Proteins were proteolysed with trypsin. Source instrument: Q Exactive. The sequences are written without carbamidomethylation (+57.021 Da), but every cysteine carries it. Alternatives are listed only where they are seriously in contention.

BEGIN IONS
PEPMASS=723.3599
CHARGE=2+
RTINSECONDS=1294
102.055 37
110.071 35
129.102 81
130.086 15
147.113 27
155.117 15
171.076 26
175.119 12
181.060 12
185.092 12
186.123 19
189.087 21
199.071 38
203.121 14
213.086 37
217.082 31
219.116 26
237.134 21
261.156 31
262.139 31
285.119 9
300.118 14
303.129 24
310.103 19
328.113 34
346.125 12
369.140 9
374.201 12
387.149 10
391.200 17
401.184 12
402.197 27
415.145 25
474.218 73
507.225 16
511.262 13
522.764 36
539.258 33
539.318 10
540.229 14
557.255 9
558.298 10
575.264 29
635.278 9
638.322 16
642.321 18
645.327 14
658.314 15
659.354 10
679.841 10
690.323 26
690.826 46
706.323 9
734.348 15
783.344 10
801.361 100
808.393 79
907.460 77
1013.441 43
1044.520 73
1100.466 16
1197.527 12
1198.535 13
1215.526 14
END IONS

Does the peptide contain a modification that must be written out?
No.

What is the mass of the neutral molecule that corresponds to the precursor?
The value is 1444.705 Da, the product of (m/z − 1.00728) and 2.

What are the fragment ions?
558.298 [y6]; 645.327 [y7]; 808.393 [y8]; 907.460 [y9]; 679.841 [y13++]; 189.087 [b2]; 303.129 [b3]; 402.197 [b4]; 539.258 [b5]; 638.322 [b6]; 1044.520 [b9]; 522.764 [b9++]; 171.076 [b2-H2O]; 285.119 [b3-H2O]; 374.201 [a4]; 511.262 [a5]; 110.071 [imm(H)]

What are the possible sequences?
{"STNVHVYSRPGASA": "near certain"}

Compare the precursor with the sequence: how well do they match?
-0.4 ppm, based on a calculated m/z of 723.3602.

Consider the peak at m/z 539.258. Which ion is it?
The annotation at m/z 539.258 is b5, which stands for the first 5 residues (STNVH), charge 1+.